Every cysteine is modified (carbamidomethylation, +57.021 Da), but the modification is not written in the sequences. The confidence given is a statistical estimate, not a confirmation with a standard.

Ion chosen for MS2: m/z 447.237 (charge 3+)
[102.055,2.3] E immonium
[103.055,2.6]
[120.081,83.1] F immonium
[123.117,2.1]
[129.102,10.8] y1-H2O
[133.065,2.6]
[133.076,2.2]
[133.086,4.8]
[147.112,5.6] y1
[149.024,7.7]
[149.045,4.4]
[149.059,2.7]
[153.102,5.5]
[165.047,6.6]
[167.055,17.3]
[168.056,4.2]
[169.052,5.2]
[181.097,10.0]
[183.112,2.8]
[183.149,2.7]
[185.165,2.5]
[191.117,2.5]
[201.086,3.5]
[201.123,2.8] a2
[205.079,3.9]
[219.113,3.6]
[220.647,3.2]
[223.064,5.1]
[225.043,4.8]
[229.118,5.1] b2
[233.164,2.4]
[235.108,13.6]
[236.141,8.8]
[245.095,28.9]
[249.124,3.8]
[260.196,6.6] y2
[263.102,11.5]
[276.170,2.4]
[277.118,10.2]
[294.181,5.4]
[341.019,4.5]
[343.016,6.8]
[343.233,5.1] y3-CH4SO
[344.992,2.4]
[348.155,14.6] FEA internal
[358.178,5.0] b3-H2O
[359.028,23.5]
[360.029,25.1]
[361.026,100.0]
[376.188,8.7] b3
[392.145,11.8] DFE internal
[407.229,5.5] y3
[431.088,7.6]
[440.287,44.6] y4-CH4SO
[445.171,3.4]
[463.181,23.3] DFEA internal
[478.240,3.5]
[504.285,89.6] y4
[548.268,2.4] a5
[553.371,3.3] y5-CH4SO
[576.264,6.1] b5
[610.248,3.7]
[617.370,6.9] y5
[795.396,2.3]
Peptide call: IDFEAFLPM(+15.99)LK (confidence 0.99)
Molecular formula: C64H98N12O17S; Monoisotopic mass: 1338.6894 Da; Explained intensity: 47%; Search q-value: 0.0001; Protein: Fast skeletal muscle myosin light polypeptide 3 (mylz3, Q9I8U7); Neutral mass: 1338.689 Da

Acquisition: Derived from Danio rerio. Sample conditions: material: larval heads. Protease for the digest: trypsin. Instrument used: Q Exactive. Charge deconvolution was applied to those fragments whose charge was readable.